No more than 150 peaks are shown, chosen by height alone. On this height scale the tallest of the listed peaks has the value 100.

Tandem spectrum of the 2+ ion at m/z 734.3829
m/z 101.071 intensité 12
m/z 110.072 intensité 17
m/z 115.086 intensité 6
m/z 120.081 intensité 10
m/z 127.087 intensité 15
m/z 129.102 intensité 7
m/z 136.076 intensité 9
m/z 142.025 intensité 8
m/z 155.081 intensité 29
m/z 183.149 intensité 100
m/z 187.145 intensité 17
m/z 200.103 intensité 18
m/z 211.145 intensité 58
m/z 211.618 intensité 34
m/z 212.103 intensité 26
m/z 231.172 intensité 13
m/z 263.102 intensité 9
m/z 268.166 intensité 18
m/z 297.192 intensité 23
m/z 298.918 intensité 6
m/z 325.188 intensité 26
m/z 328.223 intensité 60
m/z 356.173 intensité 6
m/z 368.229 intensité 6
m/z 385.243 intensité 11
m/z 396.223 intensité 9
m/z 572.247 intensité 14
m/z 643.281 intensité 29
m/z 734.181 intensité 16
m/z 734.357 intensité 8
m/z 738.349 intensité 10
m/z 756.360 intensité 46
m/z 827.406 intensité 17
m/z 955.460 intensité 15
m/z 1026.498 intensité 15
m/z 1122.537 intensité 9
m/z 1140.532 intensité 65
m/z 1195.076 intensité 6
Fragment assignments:
231.172: y2 +LV
328.223: y3 +P
385.243: y4 +G
356.173: b3 +FAH
572.247: b5 +TD
643.281: b6 +A
756.360: b7 +I
827.406: b8 +A
955.460: b9 +Q
1026.498: b10 +A
1140.532: b12 +GG
738.349: b7-H2O
1122.537: b12-H2O
127.087: internal GP-CO
155.081: internal GP
183.149: internal PL-CO
200.103: internal AQ
211.145: internal PL
212.103: internal GGP
268.166: internal GPL
325.188: internal GGPL
101.071: imm. Q
110.072: imm. H
120.081: imm. F
ID: FAHTDAIAQAGGPLV - 0.99
Mods: none | Chemical formula: C66H102N18O20 | Calculated mass: 1466.7518 Da | Error: -0.4 ppm | Share of listed intensity explained: 80% | Cleavages seen: 10 of 14 | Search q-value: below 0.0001 | Protein: Phosphoenolpyruvate carboxykinase (ATP) (pckA, P54418) | Position in protein: 513-527 | Taxon: Bacillus subtilis | Precursor neutral mass: 1466.751 Da | Residues whose order the peaks leave open: F1-H3, T4-D5, L14-V15

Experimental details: Origin (species): Bacillus subtilis subsp. subtilis str. 168. Sample details: strain: 168. The digesting enzyme was trypsin. Instrument = Q Exactive.